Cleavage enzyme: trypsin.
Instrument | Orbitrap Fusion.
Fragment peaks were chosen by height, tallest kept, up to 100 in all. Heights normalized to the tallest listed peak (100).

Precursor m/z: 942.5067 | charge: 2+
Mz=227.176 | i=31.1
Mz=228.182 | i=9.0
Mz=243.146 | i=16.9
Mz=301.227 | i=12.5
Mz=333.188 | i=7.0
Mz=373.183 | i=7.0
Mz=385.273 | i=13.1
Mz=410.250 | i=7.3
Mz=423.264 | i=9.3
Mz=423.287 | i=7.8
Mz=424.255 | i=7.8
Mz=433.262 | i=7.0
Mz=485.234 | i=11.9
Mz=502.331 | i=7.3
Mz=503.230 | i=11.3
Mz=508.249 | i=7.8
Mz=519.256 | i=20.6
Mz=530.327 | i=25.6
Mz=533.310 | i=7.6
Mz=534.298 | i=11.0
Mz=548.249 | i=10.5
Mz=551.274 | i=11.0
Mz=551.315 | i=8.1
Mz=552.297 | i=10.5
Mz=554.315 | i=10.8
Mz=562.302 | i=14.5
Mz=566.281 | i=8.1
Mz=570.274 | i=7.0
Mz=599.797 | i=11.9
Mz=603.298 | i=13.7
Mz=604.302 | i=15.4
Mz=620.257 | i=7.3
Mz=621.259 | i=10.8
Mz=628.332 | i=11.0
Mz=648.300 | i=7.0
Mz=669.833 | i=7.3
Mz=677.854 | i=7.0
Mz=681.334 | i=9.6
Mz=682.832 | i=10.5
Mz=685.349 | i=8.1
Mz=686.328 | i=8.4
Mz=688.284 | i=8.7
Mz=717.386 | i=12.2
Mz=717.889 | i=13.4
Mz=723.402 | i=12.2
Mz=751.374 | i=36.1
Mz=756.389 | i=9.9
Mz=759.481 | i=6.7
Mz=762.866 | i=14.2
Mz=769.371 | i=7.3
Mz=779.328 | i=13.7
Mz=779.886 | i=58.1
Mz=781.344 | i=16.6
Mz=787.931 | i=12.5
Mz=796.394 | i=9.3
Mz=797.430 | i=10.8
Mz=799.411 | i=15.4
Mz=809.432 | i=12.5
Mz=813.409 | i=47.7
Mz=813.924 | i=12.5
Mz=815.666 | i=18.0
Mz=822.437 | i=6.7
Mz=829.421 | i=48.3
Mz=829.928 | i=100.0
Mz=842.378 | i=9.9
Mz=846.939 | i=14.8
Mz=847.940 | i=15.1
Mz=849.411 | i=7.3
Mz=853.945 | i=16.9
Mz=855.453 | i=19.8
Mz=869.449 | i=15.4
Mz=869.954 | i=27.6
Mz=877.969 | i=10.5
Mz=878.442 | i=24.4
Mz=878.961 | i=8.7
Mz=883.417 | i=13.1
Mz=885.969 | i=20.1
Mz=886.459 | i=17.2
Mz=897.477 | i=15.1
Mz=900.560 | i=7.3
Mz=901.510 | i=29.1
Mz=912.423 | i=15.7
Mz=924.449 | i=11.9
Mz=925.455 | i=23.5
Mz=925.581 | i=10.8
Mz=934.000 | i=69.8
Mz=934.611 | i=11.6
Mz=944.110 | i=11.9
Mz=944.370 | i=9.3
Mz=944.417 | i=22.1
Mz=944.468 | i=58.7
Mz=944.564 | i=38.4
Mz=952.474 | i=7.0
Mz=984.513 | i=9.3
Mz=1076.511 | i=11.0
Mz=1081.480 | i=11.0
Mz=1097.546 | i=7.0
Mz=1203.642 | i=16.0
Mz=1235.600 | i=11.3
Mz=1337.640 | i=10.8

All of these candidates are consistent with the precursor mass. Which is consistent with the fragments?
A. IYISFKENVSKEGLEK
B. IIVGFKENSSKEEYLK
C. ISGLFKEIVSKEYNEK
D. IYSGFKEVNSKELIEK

(B)
Count of matched b and y ions: 2 for A, 14 for B, 2 for C and 3 for D.

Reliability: confident
Peak assignments: parent-NH3++ at 934.000 | y13++ at 779.886 | y14++ at 829.421 | y12++ at 751.374 | b2+ at 227.176 | b8+ at 901.510 | b15++ isotope at 869.954 | b5+ at 530.327 | y7-H2O+ at 878.442 | internal FKEN at 519.256 | y15++ at 885.969 | b15++ at 869.449 | y6+ at 809.432 | y4-H2O+ at 534.298 | y11-NH3+ at 1337.640 | y4+ at 552.297 | y5+ at 681.334 | y3+ at 423.264 | b2+ isotope at 228.182 | internal GFK at 333.188 | y11++ at 677.854 | y9+ at 1097.546